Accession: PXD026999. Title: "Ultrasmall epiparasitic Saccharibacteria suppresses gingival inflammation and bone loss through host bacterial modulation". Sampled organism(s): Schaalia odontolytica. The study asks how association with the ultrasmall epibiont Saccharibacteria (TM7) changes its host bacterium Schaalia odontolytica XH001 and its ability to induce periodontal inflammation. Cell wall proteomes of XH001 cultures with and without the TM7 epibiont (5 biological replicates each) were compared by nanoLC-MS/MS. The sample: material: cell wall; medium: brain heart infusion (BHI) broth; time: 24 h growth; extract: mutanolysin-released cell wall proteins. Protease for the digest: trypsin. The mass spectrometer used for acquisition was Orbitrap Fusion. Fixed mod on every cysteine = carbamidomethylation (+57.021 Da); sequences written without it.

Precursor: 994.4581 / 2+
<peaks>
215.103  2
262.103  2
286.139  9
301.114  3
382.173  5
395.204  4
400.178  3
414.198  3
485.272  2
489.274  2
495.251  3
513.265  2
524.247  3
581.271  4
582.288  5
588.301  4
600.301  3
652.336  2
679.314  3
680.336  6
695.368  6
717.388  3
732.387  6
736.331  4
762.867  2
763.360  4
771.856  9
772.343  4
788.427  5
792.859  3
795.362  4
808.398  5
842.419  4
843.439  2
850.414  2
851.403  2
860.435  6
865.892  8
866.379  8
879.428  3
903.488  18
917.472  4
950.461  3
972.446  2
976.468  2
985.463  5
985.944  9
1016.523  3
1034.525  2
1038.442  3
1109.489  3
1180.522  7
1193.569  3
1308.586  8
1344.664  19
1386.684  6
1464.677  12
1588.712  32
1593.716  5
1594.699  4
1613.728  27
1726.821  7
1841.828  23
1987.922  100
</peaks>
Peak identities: nothing assigned
Possible identities: none found